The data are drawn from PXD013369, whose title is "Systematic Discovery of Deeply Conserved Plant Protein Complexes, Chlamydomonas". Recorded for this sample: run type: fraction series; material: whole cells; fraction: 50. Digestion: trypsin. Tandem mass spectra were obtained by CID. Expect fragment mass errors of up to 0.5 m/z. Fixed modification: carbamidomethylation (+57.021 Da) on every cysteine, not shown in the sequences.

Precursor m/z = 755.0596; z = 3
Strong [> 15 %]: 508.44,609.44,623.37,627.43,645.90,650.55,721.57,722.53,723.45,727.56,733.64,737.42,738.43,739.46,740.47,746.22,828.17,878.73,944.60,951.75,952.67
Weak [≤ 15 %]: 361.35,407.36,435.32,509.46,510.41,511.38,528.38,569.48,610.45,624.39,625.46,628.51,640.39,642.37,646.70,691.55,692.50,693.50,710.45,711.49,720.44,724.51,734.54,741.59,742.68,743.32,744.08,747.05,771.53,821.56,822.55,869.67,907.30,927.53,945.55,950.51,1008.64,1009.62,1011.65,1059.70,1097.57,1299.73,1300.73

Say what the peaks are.
ion	m/z
y3 +LTK	361.35
y4 +F	508.44
y6 +AL	692.50
y7 +E	821.56
y8 +E	950.51
y9 +M[+15.9949]	1097.57
y15++	771.53
y16++ +I	828.17
b5	510.41
b6 +V	609.44
b7 +I	722.53
b18++	878.73
b11 or b20++	1008.64
b6 M+1	610.45
b7 M+1	723.45

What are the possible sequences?
NKPVAVIGGGDSAM[+15.9949]EEALFLTK, probability 0.99

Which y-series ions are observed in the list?
y3, y4, y6, y7, y8, y9, y15 and y16.